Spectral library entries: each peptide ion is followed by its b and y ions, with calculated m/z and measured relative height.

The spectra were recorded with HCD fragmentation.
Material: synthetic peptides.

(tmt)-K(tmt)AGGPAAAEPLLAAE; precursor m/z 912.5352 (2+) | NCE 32
148.060	4 "y1"
219.098	8 "y2"
290.135	2 "y3"
403.219	3 "y4"
506.321	25 "b7²⁺"
541.840	30 "b8²⁺"
587.428	5 "b1"
606.361	100 "b9²⁺"
613.356	7 "y6"
654.887	48 "b10²⁺"
658.465	2 "b2"
711.429	47 "b11²⁺"
715.487	1 "b3"
767.971	15 "b12²⁺"
772.508	2 "b4"
803.490	9 "b13²⁺"
839.009	2 "b14²⁺"
940.598	3 "b6"
1011.635	5 "b7"
1082.672	5 "b8"
1211.715	15 "b9"

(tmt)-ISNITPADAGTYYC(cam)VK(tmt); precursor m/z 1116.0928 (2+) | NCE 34
343.254	42 "b1"
376.276	55 "y1"
430.286	20 "b2"
475.344	22 "y2"
544.329	61 "b3"
635.375	29 "y3"
657.413	62 "b4"
737.366	4 "y11²⁺"
758.461	100 "b5"
798.438	28 "y4"
926.551	7 "b7"
961.501	13 "y5"
1041.578	40 "b8"
1062.549	8 "y6"
1112.615	5 "b9"
1119.571	16 "y7"
1190.608	55 "y8"
1305.635	12 "y9"
1376.672	5 "y10"
1433.747	6 "b12"
1473.724	69 "y11"
1574.772	21 "y12"
1596.811	5 "b13"
1888.931	7 "y15"

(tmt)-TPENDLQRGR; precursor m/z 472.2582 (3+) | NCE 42
175.119	20 "y1"
194.624	2 "y3²⁺"
232.140	23 "y2"
258.654	5 "y4²⁺"
315.196	100 "y5²⁺"
331.218	91 "b1"
372.709	3 "y6²⁺"
388.242	3 "y3"
428.271	1 "b2"
429.731	24 "y7²⁺"
494.252	5 "y8²⁺"
516.300	3 "y4"
542.778	53 "y9²⁺"
557.313	35 "b3"
592.317	2 "b8²⁺"
629.384	4 "y5"
671.356	9 "b4"
744.411	1 "y6"
786.383	30 "b5"
858.454	2 "y7"
899.467	1 "b6"
1084.549	2 "y9"

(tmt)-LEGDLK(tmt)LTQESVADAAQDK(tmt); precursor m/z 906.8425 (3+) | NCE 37
343.254	19 "b1"
376.276	100 "y1"
472.297	25 "b2"
491.303	25 "y2"
529.318	3 "b3"
557.847	30 "b6²⁺"
614.389	24 "b7²⁺"
619.361	17 "y3"
644.345	47 "b4"
664.913	16 "b8²⁺"
690.398	18 "y4"
728.942	22 "b9²⁺"
757.429	6 "b5"
761.435	58 "y5"
793.464	38 "b10²⁺"
836.980	36 "b11²⁺"
876.462	22 "y6"
886.514	17 "b12²⁺"
922.032	9 "b13²⁺"
947.500	30 "y7"
979.546	31 "b14²⁺"
1015.065	6 "b15²⁺"
1038.091	9 "y15²⁺"
1046.568	7 "y8"
1050.583	7 "b16²⁺"
1133.600	13 "y9"
1172.126	9 "b18²⁺"
1188.637	4 "y18²⁺"
1262.643	7 "y10"
1491.749	3 "y12"

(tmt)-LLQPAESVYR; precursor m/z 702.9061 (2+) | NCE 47
175.119	66 "y1"
338.182	14 "y2"
343.254	100 "b1"
437.251	6 "y3"
456.338	52 "b2"
524.283	23 "y4"
584.397	61 "b3"
653.325	3 "y5"
724.362	3 "y6"
752.487	5 "b5"
821.415	12 "y7"
881.529	5 "b6"
949.474	2 "y8"
968.561	2 "b7"
1062.558	4 "y9"

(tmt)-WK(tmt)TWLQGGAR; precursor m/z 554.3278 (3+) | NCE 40
175.119	100 "y1"
246.156	6 "y2"
303.178	8 "y3"
360.199	35 "y4"
387.257	27 "b2²⁺"
416.250	30 "b1"
437.781	59 "b3²⁺"
488.258	40 "y5"
530.821	83 "b4²⁺"
587.363	48 "b5²⁺"
601.342	53 "y6"
623.367	41 "y9²⁺"
651.392	32 "b6²⁺"
679.903	21 "b7²⁺"
708.414	36 "b8²⁺"
743.932	29 "b9²⁺"
773.507	5 "b2"
787.421	41 "y7"
874.555	8 "b3"
888.469	50 "y8"
1060.634	4 "b4"
1245.727	4 "y9"

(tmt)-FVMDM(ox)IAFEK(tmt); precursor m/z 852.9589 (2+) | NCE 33
376.276	66 "y1"
377.239	82 "b1"
476.307	65 "b2"
505.318	31 "y2"
607.348	28 "b3"
652.387	35 "y3"
722.374	100 "b4"
723.424	52 "y4"
836.508	17 "y5"
869.410	11 "b5"
982.494	9 "b6"
983.543	16 "y6"
1053.531	6 "b7"
1098.570	5 "y7"
1200.599	3 "b8"
1229.611	6 "y8"
1328.679	5 "y9"
1329.642	6 "b9"

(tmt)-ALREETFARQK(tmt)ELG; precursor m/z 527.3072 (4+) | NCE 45
189.123	12 "y2"
285.700	29 "b3²⁺"
301.207	100 "b1"
350.221	21 "b4²⁺"
414.291	64 "b2"
414.742	45 "b5²⁺"
435.249	8 "b9³⁺"
465.266	42 "b6²⁺"
480.295	12 "y6²⁺"
515.814	16 "y7²⁺"
538.801	42 "b7²⁺"
574.319	43 "b8²⁺"
589.348	34 "y8²⁺"
639.872	51 "y9²⁺"
652.370	26 "b9²⁺"
675.424	19 "y4"
704.393	15 "y10²⁺"
716.399	26 "b10²⁺"
768.915	15 "y11²⁺"
803.482	14 "y5"

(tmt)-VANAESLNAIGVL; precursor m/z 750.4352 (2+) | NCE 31
132.102	5 "y1"
231.170	19 "y2"
329.239	10 "b1"
400.276	10 "b2"
401.276	10 "y4"
514.319	14 "b3"
585.356	24 "b4"
586.356	10 "y6"
714.398	95 "b5"
801.430	100 "b6"
914.514	52 "b7"
915.515	14 "y9"
1028.557	48 "b8"
1099.594	100 "b9"
1100.595	33 "y11"
1212.679	14 "b10"
1269.700	29 "b11"

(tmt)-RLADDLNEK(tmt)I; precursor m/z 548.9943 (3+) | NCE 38
132.102	2 "y1"
193.639	2 "b1²⁺"
285.700	2 "b3²⁺"
343.213	45 "b4²⁺"
386.271	2 "b1"
400.727	100 "b5²⁺"
457.269	7 "b6²⁺"
489.360	20 "y2"
514.290	16 "b7²⁺"
578.812	12 "b8²⁺"
618.402	13 "y3"
685.419	3 "b4"
732.445	17 "y4"
757.441	1 "b9²⁺"
800.446	9 "b5"
845.529	15 "y5"
913.530	1 "b6"
960.556	8 "y6"
1027.573	2 "b7"
1156.616	2 "b8"

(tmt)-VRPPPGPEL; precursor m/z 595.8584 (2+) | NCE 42
132.102	17 "y1"
261.145	7 "y2"
329.239	46 "b1"
340.226	61 "b4²⁺"
358.197	54 "y3"
388.753	46 "b5²⁺"
415.219	10 "y4"
417.263	68 "b6²⁺"
465.790	34 "b7²⁺"
485.340	59 "b2"
512.271	44 "y5"
530.311	59 "b8²⁺"
582.393	7 "b3"
609.324	100 "y6"
706.377	83 "y7"
776.498	2 "b5"
833.519	51 "b6"
862.478	17 "y8"
1059.615	5 "b8"

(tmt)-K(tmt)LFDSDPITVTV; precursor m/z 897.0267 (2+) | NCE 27
219.134	20 "y2"
318.202	3 "y3"
419.250	3 "y4"
582.837	100 "b6²⁺"
587.428	1 "b1"
629.387	14 "y6"
631.363	14 "b7²⁺"
687.905	68 "b8²⁺"
700.512	1 "b2"
738.429	91 "b9²⁺"
787.963	90 "b10²⁺"
831.446	1 "y8"
838.487	67 "b11²⁺"
962.608	7 "b4"
1049.640	2 "b5"
1164.667	21 "b6"
1374.803	10 "b8"
1475.851	2 "b9"

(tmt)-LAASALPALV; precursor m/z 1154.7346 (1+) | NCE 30
231.170	2 "y2"
343.254	9 "b1"
399.260	7 "y4"
414.291	12 "b2"
485.328	15 "b3"
512.344	2 "y5"
572.361	25 "b4"
643.398	89 "b5"
756.482	100 "b6"
853.534	2 "b7"
924.572	10 "b8"
1037.656	6 "b9"

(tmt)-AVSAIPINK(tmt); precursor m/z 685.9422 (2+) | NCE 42
301.207	64 "b1"
376.276	25 "y1"
400.276	34 "b2"
486.308	2 "y7²⁺"
487.308	66 "b3"
490.319	38 "y2"
558.345	100 "b4"
603.403	8 "y3"
671.429	41 "b5"
700.456	88 "y4"
768.482	1 "b6"
813.540	6 "y5"
881.566	2 "b7"
884.577	2 "y6"
971.609	4 "y7"
1070.677	1 "y8"